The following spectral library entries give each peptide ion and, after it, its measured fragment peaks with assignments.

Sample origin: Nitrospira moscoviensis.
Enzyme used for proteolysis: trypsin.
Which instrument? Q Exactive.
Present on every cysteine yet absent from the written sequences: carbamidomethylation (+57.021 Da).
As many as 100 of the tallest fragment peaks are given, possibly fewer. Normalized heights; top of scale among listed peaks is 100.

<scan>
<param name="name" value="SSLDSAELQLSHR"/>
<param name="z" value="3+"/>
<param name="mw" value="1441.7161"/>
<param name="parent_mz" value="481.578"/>
<productMz>197.038 147.075 182.057 175.118 374.709 512.292 399.208 640.345 120.081 173.128 753.431 229.117 175.070 129.102 325.722 129.066 201.123 256.092 882.463 102.055 159.076 110.071 301.051 451.135 157.132 470.355 1425.590 263.139 215.140 284.185 1390.133 312.175 185.055 136.076 183.112 288.120 578.290 256.166 301.294 100.076 133.076 123.116 294.134 291.132 223.064 836.211 296.161 233.163 101.071</productMz>
<i>100 96 92 90 90 76 66 58 55 54 52 47 45 39 39 38 37 37 35 35 33 32 30 30 30 29 27 27 27 26 25 25 24 23 23 23 23 22 22 21 21 21 19 19 19 19 18 18 16</i>
<label>"" "a2" "" "y1" "" "y4" "y3" "y5" "" "" "y6" "" "b2" "" "" "" "" "" "y7" "Imm-E" "" "Imm-H" "" "" "" "" "" "" "" "" "" "y2" "" "" "" "int SAE" "y10++" "" "" "" "" "" "" "" "" "" "" "" "Imm-Q"</label>
</scan>
Certainty: high, 99%

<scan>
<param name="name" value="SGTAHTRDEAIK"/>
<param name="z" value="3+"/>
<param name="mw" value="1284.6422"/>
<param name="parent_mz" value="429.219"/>
<productMz>359.026 147.112 130.086 129.102 167.055 117.065 110.071 338.801 145.060 485.257 98.984 599.807 710.316 91.058 200.102 260.196 478.213 781.353 521.274 882.388 520.774 355.660 246.108 470.216 505.225 228.097 149.044 939.423 175.118 208.952 571.302 159.076 461.211 1024.493 341.017 323.842 403.788 513.735 441.704 113.071 331.232 356.813 371.695 101.071 301.016 432.699 967.485 225.041 832.442 590.800 469.703 166.061 469.205 406.187 823.400 412.204 434.695 145.096 136.075 209.102 181.060 811.366 865.540 131.080 369.196 340.797 843.398 141.066 173.092 316.115 299.133 101.108 99.650 92.906 97.972</productMz>
<i>100 43 40 40 24 23 19 18 16 13 12 8 8 7 7 7 7 6 6 6 6 6 6 6 6 5 5 5 5 5 5 4 4 4 4 4 4 4 4 3 3 3 3 3 3 3 3 3 3 3 3 3 3 3 3 3 3 3 3 3 3 3 3 3 3 3 3 3 3 3 2 2 2 2 2</i>
<label>"" "y1" "y1-NH3" "y1-H2O" "" "a2" "Imm-H" "" "b2" "y8++" "" "y11++" "" "" "" "y2" "b9++" "" "y9++ isotope" "" "y9++" "" "b3" "" "" "b3-H2O" "" "" "" "" "y10++" "" "" "" "" "" "" "b10++" "" "" "y3" "" "" "" "" "" "" "" "y7" "y11-H2O++" "b9-NH3++" "" "b9-H2O++" "" "" "" "" "" "" "" "" "" "" "" "" "" "" "" "" "int DEA" "b4-H2O" "Imm-K" "" "" ""</label>
</scan>
Certainty: high, 99%